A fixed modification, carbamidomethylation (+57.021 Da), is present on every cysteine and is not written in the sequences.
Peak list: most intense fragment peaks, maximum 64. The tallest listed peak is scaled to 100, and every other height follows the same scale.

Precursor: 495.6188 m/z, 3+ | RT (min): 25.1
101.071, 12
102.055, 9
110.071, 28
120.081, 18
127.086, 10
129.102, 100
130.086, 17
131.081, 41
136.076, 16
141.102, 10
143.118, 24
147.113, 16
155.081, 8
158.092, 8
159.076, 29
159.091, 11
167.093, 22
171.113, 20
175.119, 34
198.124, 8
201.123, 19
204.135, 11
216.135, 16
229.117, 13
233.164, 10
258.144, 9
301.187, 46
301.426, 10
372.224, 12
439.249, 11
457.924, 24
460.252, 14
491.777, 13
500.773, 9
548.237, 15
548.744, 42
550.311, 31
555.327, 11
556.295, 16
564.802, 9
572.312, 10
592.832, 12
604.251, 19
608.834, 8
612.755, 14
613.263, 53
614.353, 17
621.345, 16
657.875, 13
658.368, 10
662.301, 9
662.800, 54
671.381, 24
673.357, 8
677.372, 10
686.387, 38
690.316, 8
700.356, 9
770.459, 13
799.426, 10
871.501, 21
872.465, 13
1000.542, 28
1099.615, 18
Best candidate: LGSKVETVVRDGPK
Est. probability: 99%
Mods: none
Calculated monoisotopic mass: 1483.8358 Da
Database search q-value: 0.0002
Protein's organism: Equus caballus
Precursor neutral mass: 1483.835 Da
Residues the ladder does not order: R10-D11
Assignments:
- 129.10: y1-18
- 301.19: y3
- 686.39: y13^2
- 550.31: y10^2
- 1000.54: y9
- 671.38: y6
- 457.92: y13^3
- 143.12: a2
- 871.50: y8
- 171.11: b2
- 1099.62: y10
- 130.09: y1-17
- 614.35: b6
- 621.35: b12^2
- 147.11: y1
- 491.78: y9-18^2
- 657.88: y12^2
- 770.46: y7
- 592.83: b11^2
- 372.22: int(GSKV)
- 677.37: y13-18^2
- 572.31: y5
- 102.06: imm(E)
- 258.14: b3
- 500.77: y9^2

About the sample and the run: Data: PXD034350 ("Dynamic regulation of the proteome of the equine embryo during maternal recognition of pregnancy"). Sample organism: Equus caballus. The sample: material: embryo (conceptus). Digest: trypsin. The instrument was Q Exactive HF, and the fragmentation method was HCD.